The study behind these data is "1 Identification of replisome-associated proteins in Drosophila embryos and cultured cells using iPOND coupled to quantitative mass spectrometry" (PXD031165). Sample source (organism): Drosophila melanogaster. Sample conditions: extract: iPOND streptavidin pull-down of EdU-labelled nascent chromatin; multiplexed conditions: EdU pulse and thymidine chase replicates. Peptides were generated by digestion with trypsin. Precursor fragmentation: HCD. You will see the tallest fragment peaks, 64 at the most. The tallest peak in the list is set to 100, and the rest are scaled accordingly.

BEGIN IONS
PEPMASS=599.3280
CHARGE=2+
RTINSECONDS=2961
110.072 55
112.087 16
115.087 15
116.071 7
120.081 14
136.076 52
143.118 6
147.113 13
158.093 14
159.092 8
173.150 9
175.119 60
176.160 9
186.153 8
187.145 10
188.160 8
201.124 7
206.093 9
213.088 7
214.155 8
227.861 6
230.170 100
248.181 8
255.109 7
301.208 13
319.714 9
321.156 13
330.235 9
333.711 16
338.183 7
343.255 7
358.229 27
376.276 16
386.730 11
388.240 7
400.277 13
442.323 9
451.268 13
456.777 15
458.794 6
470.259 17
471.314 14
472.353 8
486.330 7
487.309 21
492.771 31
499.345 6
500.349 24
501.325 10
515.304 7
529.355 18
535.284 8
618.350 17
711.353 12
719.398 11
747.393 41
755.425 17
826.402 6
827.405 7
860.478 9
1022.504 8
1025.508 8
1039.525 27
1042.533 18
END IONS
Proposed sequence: K(tmt)EMELYR (45%); (tmt)-KEMELYR (15%); another sequence or form (40%)
Positional isomers that this scan does not fully resolve.
Measured neutral mass: 1196.641 Da
What each peak is for the first candidate: 175.119: y1 +R | 338.183: y2 +Y | 451.268: y3 +L | 711.353: y5 +ME | 487.309: b2 +K(tmt)E | 618.350: b3 +M | 747.393: b4 +E | 860.478: b5 +L | 158.093: y1-NH3 | 321.156: y2-NH3 | 719.398: a4 | 112.087: imm(R-NH3) | 136.076: imm(Y) | 230.170: cleaved tag